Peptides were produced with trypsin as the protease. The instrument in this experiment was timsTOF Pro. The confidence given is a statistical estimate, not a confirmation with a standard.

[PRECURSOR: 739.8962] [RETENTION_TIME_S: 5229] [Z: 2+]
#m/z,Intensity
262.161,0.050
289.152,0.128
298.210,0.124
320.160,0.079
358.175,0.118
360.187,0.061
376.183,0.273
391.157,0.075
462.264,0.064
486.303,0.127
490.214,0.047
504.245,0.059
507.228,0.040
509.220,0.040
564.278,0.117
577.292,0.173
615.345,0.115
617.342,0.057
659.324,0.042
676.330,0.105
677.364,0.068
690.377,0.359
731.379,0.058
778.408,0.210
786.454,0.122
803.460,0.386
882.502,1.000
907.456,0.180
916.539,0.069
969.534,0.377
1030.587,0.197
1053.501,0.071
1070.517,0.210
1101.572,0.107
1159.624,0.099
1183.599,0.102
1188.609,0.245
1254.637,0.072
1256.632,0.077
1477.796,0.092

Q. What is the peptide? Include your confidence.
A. TAFENLLIDLSSR (confidence 0.99)

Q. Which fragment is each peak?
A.
| m/z | ion |
|---|---|
| 320.160 | b3 |
| 391.157 | FEN internal |
| 462.264 | y4 |
| 504.245 | FENL internal |
| 577.292 | y5 |
| 676.330 | b6 |
| 690.377 | y6 |
| 731.379 | parent-17(2+) |
| 803.460 | y7 |
| 916.539 | y8 |
| 1030.587 | y9 |
| 1159.624 | y10 |

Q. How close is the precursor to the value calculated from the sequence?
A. The error is +0.1 ppm, given a calculated m/z of 739.8961.

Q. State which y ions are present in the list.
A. y4, y5, y6, y7, y8, y9 and y10.

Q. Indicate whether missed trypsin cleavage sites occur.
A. Zero.

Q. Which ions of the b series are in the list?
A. b3 and b6.